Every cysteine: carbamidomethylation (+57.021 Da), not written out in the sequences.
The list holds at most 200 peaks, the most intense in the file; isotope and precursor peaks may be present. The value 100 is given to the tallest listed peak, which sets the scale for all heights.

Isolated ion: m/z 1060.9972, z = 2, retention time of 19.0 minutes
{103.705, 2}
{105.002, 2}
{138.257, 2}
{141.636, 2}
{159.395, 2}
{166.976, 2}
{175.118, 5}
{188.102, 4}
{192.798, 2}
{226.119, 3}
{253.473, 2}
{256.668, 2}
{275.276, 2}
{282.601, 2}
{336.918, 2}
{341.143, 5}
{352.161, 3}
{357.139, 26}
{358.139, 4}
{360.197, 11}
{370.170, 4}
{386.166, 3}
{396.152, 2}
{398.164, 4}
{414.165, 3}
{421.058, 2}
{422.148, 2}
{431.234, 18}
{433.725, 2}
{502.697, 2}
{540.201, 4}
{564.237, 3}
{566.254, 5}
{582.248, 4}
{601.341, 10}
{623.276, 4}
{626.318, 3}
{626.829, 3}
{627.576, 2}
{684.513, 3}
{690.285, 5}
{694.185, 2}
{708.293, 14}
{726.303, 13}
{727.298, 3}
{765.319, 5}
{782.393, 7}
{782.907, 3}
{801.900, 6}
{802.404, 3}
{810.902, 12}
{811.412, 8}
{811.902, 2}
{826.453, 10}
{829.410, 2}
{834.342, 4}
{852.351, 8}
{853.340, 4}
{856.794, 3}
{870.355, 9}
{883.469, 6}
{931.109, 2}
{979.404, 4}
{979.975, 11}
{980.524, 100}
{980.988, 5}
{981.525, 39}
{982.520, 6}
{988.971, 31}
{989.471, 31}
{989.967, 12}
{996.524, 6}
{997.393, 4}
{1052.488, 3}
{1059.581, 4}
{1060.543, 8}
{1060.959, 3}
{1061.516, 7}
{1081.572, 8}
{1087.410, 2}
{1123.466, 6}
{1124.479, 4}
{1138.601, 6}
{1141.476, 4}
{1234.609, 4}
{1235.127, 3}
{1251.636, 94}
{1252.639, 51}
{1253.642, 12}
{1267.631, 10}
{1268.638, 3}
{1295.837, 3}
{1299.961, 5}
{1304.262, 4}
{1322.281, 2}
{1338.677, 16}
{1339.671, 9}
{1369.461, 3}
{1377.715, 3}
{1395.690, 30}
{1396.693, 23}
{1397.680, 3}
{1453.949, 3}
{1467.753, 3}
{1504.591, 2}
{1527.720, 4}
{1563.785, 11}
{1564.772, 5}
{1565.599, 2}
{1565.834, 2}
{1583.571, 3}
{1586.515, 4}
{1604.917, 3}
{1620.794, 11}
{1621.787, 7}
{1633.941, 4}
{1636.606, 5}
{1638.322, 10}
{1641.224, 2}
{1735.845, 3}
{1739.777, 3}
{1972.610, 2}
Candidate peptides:
1. GSP[Oxidation]GADGPAGSP[Oxidation]GTPGPQGIAGQR, 70%
Peak labels:
| m/z | ion |
|---|---|
| 175.12 | y1+ +R |
| 360.20 | y3+ +GQ |
| 431.23 | y4+ +A |
| 601.34 | y6+ +GI |
| 826.45 | y8+ +PQ |
| 883.47 | y9+ +G |
| 980.52 | y10+ +P |
| 1081.57 | y11+ +T |
| 1138.60 | y12+ +G |
| 1251.64 | y13+ +P[Oxidation] |
| 626.32 | y13++ |
| 1338.68 | y14+ +S |
| 1395.69 | y15+ +G |
| 1563.79 | y17+ +PA |
| 782.39 | y17++ |
| 1620.79 | y18+ +G |
| 810.90 | y18++ |
| 1735.85 | y19+ +D |
| 988.97 | y22++ +P[Oxidation]GA |
| 386.17 | b5+ |
| 726.30 | b9+ |
| 870.36 | b11+ +GS |
| 1141.48 | b14+ +P[Oxidation]GT |
| 1234.61 | y13-NH3+ |
| 801.90 | y18-H2O++ |
| 979.98 | y22-H2O++ |
| 540.20 | b7-H2O+ |
| 708.29 | b9-H2O+ |
| 765.32 | b10-H2O+ |
| 852.35 | b11-H2O+ |
| 1123.47 | b14-H2O+ |
| 1052.49 | precursor-NH3++ |
| 226.12 | int PQ |
| 341.14 | int ADGP |
| 357.14 | int P[Oxidation]GAD |
| 358.14 | int P[Oxidation]GAD isotope |
| 802.40 | y18-H2O++ isotope |
| 981.53 | y10+ isotope |
| 982.52 | y10+ 2nd isotope |
| 989.47 | y22++ isotope |
| 989.97 | y22++ 2nd isotope |
| 1124.48 | b14-H2O+ isotope |
| 1252.64 | y13+ isotope |
| 1253.64 | y13+ 2nd isotope |
| 1339.67 | y14+ isotope |
| 1396.69 | y15+ isotope |
| 1621.79 | y18+ isotope |

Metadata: Digestion protease: trypsin. Instrument: LTQ Orbitrap Velos.